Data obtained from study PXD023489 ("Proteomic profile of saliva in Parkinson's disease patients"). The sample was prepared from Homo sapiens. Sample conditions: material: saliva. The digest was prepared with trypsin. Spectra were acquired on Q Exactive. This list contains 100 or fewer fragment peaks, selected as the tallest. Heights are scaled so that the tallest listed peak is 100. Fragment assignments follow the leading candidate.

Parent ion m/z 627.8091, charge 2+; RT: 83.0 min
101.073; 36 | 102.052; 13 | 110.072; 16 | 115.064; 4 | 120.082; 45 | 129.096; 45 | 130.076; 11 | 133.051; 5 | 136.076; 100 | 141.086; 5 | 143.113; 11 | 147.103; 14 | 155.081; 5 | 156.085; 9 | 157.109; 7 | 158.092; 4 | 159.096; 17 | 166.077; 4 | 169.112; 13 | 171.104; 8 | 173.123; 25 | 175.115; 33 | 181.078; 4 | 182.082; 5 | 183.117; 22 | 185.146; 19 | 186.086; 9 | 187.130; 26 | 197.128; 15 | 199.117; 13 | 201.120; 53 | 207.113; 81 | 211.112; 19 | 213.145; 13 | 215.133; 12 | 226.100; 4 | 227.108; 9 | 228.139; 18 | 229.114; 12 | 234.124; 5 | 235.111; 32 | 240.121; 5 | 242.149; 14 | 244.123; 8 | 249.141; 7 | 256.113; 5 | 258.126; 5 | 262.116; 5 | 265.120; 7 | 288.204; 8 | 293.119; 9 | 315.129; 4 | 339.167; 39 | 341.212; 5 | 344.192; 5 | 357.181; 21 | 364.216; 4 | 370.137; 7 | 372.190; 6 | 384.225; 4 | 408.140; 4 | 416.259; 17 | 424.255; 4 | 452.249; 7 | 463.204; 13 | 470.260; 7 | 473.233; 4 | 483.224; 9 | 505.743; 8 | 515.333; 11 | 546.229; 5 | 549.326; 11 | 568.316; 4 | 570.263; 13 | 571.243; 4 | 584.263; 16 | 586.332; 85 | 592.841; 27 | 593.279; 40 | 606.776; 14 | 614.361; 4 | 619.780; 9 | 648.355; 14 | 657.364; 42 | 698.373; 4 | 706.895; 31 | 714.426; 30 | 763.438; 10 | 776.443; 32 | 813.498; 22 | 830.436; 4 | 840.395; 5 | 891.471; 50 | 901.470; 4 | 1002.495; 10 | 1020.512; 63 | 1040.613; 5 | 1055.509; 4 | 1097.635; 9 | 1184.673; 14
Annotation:
m/z 288.204: y2 +LR
m/z 416.259: y3 +Q
m/z 515.333: y4 +V
m/z 776.443: y6 +FN
m/z 891.471: y7 +D
m/z 1020.512: y8 +E
m/z 235.111: b2 +AY
m/z 157.109: y1-H2O
m/z 158.092: y1-NH3
m/z 1002.495: y8-H2O
m/z 207.113: a2
m/z 408.140: internal-YED
m/z 120.082: immonium F
m/z 136.076: immonium Y
Plausible peptides:
#1 AYEDFNVQLR (high, 99%)
Mods: none
Theoretical neutral mass: 1253.6041 Da
Precursor error: -0.3 ppm
Backbone bonds with an ion: 6 of 9
From protein: Mucin-5B (MUC5B, Q9HC84)
Location: 110-119
Protein's organism: Homo sapiens
Residues the ladder does not order: A1-Y2, F5-N6, L9-R10